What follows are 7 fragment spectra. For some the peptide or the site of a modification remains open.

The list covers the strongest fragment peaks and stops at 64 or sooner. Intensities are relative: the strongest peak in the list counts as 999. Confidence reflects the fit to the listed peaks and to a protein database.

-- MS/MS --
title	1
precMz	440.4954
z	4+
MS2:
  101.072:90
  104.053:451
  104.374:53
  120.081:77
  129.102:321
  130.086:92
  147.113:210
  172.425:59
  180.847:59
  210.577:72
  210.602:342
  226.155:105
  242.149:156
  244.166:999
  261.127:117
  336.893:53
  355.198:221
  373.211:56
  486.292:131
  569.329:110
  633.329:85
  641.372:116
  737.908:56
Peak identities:
- y_1, 147.113
- y_2, 244.166
- y_3, 373.211
- y_4, 486.292
- y_5, 633.329
- b_5, 641.372
- y_1-H2O, 129.102
- y_1-NH3, 130.086
- y_2-H2O, 226.155
- y_3-H2O, 355.198
- y_5-CH4SO, 569.329
- internal-LQ, 242.149
- internal-M[+15.9949]I, 261.127
- imm Q, 101.072
- imm M, 104.053
Rank 1: KRNEILQLMM[+15.9949]IEPK, moderate; KRNEILQLM[+15.9949]MIEPK, very low
Species: Bacillus subtilis | Precursor neutral mass: 1757.952 Da

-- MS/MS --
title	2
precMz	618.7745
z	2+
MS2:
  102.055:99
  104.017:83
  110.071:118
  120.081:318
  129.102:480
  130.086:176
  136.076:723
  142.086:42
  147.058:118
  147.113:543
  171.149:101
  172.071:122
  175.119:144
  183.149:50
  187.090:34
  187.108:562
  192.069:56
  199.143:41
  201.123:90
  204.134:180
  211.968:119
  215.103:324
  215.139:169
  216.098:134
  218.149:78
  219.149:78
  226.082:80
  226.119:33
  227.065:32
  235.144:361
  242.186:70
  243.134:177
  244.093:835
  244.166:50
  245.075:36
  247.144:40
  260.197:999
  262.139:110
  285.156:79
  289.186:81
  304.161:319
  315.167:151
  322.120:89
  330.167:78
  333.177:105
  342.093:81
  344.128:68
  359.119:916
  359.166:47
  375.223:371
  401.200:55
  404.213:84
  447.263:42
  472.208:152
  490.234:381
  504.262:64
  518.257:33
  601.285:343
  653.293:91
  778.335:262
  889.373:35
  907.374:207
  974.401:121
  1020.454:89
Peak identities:
- y_1, 147.113
- y_2, 262.139
- y_4, 490.234
- y_5, 653.293
- y_7, 974.401
- y_1-H2O, 129.102
- y_1-NH3, 130.086
- a_2, 235.144
- internal-PMD, 344.128
- imm F, 120.081
- imm Y, 136.076
Rank 1: YVC[+71.0371]FYPMDK, high
Species: Bacillus subtilis | Precursor neutral mass: 1235.534 Da

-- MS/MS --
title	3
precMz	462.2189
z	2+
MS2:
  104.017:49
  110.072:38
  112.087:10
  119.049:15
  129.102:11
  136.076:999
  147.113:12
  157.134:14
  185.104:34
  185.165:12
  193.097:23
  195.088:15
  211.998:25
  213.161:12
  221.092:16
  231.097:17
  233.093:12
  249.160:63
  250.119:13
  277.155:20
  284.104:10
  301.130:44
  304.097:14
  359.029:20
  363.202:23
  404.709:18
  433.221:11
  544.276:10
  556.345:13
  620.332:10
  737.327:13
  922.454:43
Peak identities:
- y_1, 147.113
- y_6, 620.332
- b_2, 304.097
- y_1-H2O, 129.102
- y_6-CH4SO, 556.345
Rank 1: C[+71.0371]ELAAAM[+15.9949]K, high
Species: Gallus gallus | Precursor neutral mass: 922.423 Da

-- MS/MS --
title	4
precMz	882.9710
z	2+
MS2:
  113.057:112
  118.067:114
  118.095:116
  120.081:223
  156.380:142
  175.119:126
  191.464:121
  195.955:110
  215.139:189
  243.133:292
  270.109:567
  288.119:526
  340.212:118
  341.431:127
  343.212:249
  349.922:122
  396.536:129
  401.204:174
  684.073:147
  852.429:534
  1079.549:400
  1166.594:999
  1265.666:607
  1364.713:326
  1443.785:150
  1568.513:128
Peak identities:
- y_1, 175.119
- y_3, 343.212
- y_7, 852.429
- y_9, 1079.549
- y_10, 1166.594
- y_11, 1265.666
- y_12, 1364.713
- b_3, 288.119
- b_4, 401.204
- b_3-H2O, 270.109
- internal-EI-CO, 215.139
- internal-EI, 243.133
- imm F, 120.081
Rank 1: GTEIVVSNLFFNTPAR, very high
Error: +3.9 ppm | Species: Bacillus subtilis | Precursor neutral mass: 1763.927 Da | Stretches of unproven order: G1-E3, N8-L9, F10-T13, P14-A15

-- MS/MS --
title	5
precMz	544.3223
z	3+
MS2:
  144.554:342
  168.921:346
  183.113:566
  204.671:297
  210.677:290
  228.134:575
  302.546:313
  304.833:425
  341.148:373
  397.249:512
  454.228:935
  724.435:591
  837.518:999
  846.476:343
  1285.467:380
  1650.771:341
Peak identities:
- y_6, 724.435
- y_7, 837.518
- b_2, 228.134
- b_4, 454.228
Rank 1: INPENLIILVDHLK, high
Error: -0.2 ppm | Species: Bacillus subtilis | Precursor neutral mass: 1629.945 Da | Stretches of unproven order: I1-N2, P3-E4, N5-I7, L9-K14

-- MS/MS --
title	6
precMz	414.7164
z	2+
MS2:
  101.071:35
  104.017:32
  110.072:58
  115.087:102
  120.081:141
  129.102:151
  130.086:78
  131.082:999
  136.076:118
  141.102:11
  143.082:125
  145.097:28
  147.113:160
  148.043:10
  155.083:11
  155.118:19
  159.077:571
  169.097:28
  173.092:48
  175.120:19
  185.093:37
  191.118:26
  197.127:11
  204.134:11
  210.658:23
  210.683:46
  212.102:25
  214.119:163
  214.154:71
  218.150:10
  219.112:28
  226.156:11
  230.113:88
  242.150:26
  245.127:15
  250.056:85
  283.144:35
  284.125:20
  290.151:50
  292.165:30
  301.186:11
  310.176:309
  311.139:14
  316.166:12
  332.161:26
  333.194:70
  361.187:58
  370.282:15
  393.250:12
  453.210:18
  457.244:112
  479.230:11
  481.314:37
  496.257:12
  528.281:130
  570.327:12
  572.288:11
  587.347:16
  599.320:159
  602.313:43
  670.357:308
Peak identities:
- y_1, 147.113
- y_2, 310.176
- y_3, 457.244
- y_4, 528.281
- y_5, 599.320
- y_6, 670.357
- b_2, 159.077
- b_3, 230.113
- y_1-H2O, 129.102
- y_1-NH3, 130.086
- y_2-H2O, 292.165
- b_3-H2O, 212.102
- b_4-H2O, 283.144
- a_2, 131.082
- internal-AA-CO, 115.087
- internal-AA, 143.082
- internal-AF-CO, 191.118
- internal-AAA, 214.119
- internal-AF, 219.112
- internal-AAF, 290.151
- internal-FY, 311.139
- internal-AAAF, 361.187
- imm F, 120.081
- imm Y, 136.076
Rank 1: SAAAAFYK, very high
Error: +0.6 ppm | Species: Bacillus subtilis | Precursor neutral mass: 827.418 Da | Stretches of unproven order: S1-A2

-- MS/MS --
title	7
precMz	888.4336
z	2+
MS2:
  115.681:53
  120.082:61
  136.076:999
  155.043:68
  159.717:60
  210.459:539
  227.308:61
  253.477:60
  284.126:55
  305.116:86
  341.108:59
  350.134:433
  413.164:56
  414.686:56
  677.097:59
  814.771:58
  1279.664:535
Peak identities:
- y_12, 1279.664
- b_3, 350.134
- internal-PGE, 284.126
- internal-PGEE, 413.164
- imm F, 120.082
- imm Y, 136.076
Rank 1: DAYFPGEEVQGTVHVK, low
Precursor neutral mass: 1774.853 Da

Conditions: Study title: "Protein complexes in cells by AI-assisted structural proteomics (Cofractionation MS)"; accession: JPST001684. The biological material was derived from Bacillus subtilis subsp. subtilis str. 168. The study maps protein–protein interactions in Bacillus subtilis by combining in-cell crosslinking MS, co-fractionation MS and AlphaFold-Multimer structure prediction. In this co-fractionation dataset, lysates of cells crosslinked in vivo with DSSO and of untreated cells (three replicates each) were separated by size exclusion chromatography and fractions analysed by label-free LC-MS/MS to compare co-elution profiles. Enzymatic digestion was performed using trypsin. Instrument | Q Exactive.